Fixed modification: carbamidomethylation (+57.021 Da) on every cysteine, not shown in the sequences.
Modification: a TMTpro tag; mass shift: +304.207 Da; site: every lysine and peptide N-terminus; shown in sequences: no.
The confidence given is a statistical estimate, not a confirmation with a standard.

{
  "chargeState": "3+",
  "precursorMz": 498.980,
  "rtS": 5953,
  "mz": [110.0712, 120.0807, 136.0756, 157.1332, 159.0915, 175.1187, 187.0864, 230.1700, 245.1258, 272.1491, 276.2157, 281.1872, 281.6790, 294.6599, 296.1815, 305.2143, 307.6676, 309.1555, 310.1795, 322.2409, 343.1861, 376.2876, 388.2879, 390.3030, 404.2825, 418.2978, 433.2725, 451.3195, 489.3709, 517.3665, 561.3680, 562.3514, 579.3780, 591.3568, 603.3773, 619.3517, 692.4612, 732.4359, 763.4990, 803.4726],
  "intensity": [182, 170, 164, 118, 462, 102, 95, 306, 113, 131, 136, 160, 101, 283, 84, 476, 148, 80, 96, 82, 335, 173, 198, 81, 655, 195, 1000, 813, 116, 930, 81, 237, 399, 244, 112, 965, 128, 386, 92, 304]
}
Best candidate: QWLAIQK (secure, 99%)
Modifications: only the fixed ones | Molecular formula: C58[13C]14H117N13[15N]4O16 | Monoisotopic mass: 1493.9215 Da | Share of listed intensity explained: 52% | Bonds covered: 6 of 6 | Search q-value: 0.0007 | Source protein: Protein AATF (AATF, Q9NY61) | Residues: 490-496 | Taxon: Homo sapiens | Residues whose order the peaks leave open: none
Peak labels:
| m/z | ion |
|---|---|
| 433.2725 | b1 |
| 619.3517 | b2 |
| 451.3195 | y1 |
| 305.2143 | cleaved tag |
| 159.0915 | Imm-W |
| 579.3780 | y2 |
| 732.4359 | b3 |
| 803.4726 | b4 |
| 591.3568 | a2 |
| 562.3514 | y2-NH3 |
| 692.4612 | y3 |
| 281.6790 | y2-NH3++ |
| 763.4990 | y4 |
| 561.3680 | y2-H2O |

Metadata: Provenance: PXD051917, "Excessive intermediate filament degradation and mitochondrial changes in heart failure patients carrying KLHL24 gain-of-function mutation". The biological material was derived from Homo sapiens. The digesting enzyme was trypsin. The peptide ions were fragmented by HCD; the mass spectrometer was Orbitrap Exploris 480.